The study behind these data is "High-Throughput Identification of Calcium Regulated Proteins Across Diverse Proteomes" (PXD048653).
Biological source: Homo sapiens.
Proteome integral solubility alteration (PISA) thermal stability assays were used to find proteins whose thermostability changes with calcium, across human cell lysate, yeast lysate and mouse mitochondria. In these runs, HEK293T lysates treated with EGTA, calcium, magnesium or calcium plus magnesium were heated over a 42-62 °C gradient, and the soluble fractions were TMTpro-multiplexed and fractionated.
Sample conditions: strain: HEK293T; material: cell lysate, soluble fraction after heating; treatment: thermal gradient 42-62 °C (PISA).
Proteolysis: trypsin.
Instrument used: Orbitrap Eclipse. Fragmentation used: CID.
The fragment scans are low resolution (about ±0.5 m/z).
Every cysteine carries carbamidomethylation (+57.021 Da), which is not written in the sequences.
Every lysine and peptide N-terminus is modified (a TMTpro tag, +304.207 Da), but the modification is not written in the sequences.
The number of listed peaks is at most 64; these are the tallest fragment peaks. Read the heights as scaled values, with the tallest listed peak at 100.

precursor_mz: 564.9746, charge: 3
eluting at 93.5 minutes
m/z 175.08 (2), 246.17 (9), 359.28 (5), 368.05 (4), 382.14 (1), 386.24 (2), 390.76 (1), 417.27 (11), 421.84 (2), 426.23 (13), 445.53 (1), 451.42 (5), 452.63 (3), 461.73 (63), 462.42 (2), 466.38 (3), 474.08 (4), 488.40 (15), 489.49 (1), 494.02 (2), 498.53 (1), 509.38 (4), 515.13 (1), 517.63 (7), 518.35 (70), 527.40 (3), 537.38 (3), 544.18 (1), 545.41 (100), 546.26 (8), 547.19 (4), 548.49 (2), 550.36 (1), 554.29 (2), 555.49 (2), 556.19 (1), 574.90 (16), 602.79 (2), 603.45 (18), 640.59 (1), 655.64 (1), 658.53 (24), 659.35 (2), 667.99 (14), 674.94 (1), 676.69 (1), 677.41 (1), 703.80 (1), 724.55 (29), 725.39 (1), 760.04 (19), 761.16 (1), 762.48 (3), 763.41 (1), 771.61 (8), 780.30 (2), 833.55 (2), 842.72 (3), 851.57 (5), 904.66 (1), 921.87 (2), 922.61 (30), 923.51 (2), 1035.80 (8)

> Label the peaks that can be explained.
y2 246.17, y3 359.28, y4 488.40, y5 545.41, y6 658.53, y7 771.61, y8 842.72, b6 851.57, b6++ 426.23, b7 922.61, b7++ 461.73, b8 1035.80, b8++ 518.35, b9++ 574.90, b10++ 603.45, b11++ 667.99, b12++ 724.55, b13++ 760.04, y5-H2O 527.40, b5-H2O 762.48, b8-H2O++ 509.38, y4 13C 489.49, y5 13C 546.26, y6 13C 659.35, b5-H2O 13C 763.41, b7 13C 923.51

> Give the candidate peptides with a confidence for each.
TGDDSAALLGELAR
Confidence: 0.99
Also possible: none close

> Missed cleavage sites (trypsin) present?
Zero missed sites.

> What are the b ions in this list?
b6, b7, b8, b9, b10, b11, b12 and b13.

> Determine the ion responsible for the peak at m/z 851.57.
The ion b6 gives the peak at m/z 851.57; it corresponds to the first 6 residues (TGDDSA), charge 1+.